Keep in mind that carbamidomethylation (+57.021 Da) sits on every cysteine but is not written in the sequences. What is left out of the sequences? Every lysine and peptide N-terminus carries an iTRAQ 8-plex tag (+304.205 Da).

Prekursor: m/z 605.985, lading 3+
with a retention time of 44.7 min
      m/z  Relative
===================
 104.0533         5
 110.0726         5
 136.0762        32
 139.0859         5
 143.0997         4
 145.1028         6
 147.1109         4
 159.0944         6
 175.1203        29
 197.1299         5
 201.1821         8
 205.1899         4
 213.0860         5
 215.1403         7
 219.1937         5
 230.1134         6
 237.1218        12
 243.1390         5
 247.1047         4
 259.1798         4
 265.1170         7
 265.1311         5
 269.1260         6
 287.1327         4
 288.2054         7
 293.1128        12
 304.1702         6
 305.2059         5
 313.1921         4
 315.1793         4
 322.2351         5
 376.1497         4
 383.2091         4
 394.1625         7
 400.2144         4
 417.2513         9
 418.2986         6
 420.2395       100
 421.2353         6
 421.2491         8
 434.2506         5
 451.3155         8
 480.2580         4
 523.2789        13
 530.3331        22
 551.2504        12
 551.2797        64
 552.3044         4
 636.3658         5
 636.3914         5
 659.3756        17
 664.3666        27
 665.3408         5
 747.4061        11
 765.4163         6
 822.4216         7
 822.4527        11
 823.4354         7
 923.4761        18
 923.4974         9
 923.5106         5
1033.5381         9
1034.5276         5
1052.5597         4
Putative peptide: DMLTQTYELIER, confident, 99%
Modified residues: only the fixed ones; Theoretical neutral mass: 1814.9391 Da; Bond coverage: 10 of 11; From protein: General transcription factor IIIC subunit 1 (GTF3C1, A0ABI7ZJE0); Protein positions: 372-383
Peak labels:
175.12,y1
417.25,y3
530.33,y4
659.38,y5
822.42,y6
923.48,y7
420.24,b1
551.28,b2
664.37,b3
765.42,b4
287.13,y2-NH3
400.21,y3-NH3
1033.54,y8-H2O
1034.53,y8-NH3
747.41,b4-H2O
523.28,a2
636.37,a3
197.13,int LT-H2O
215.14,int LT
230.11,int TQ
265.12,int TY
293.11,int YE
376.15,int TYE-H2O
394.16,int TYE
104.05,M immonium
136.08,Y immonium

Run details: The biological source of the sample is Felis catus. Experimental condition: time: 7 days post-infection. Peptides were produced with trypsin as the protease. Run on TripleTOF 5600.